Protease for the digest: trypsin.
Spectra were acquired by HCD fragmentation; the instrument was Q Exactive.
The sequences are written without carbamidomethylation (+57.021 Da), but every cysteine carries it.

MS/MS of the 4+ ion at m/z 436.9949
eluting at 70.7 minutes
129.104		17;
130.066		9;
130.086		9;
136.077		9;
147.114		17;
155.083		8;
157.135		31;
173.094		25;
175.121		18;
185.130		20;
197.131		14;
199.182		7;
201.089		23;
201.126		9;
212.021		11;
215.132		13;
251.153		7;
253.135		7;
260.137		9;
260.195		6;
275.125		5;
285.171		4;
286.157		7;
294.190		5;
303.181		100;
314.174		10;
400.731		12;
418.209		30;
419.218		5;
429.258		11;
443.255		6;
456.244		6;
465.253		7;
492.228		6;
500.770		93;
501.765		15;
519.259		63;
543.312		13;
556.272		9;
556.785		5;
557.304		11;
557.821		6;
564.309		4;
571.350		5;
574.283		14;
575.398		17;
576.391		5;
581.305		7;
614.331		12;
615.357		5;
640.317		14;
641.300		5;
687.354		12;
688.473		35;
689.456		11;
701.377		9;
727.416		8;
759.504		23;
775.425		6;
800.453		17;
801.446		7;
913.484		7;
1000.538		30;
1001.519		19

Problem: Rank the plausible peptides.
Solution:
1. AEIIHHLADLLTDQR | very high

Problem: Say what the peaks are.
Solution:
  157.135 int. LA-CO
  173.094 a2
  175.121 y1
  185.130 int. LA
  201.089 b2
  251.153 int. IH
  285.171 y2-H2O
  286.157 y2-NH3
  303.181 y2
  314.174 b3
  418.209 y3
  443.255 b8(2+)
  500.770 b9(2+)
  519.259 y4
  614.331 y5-H2O
  701.377 b6
  727.416 y6-H2O
  913.484 y8-H2O
  1000.538 b9